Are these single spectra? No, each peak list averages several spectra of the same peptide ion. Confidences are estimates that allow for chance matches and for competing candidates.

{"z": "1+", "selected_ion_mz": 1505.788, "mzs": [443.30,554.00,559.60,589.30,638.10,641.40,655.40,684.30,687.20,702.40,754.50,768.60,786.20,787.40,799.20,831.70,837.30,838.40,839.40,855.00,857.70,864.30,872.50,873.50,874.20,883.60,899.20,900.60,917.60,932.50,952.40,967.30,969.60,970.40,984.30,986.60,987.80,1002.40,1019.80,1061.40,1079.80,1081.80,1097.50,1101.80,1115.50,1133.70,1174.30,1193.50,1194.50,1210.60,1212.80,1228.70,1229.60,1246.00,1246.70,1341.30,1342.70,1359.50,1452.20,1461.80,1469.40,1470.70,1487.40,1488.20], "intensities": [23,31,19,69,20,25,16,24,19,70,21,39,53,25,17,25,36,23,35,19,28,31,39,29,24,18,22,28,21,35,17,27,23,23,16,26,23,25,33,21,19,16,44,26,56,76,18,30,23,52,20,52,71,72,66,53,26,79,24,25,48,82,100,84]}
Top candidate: MQLNSTEISELIK, probability 90% or MLQNSTEISELIK, probability 10%
The order of two neighbouring residues is in doubt.
Modified residues: none
Elemental formula: C64H112N16O23S
Theoretical neutral mass: 1504.7807 Da
Organism: Escherichia coli
Residues whose order the peaks leave open: M1-L3, T6-E7, S9-I12
Ions assigned (first sequence):
589.30 y5
684.30 y6-H2O
702.40 y6
786.20 b7-H2O
917.60 b8
932.50 y8
986.60 b9-H2O
1019.80 y9
1115.50 b10-H2O
1133.70 y10
1228.70 b11-H2O or y11-H2O
1229.60 y11-NH3 or b11-NH3
1246.70 y11 or b11
1359.50 b12

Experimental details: The sample was taken from Escherichia coli. Fragmentation type: CID. Fragments were measured at unit resolution, so match them within 0.5 m/z.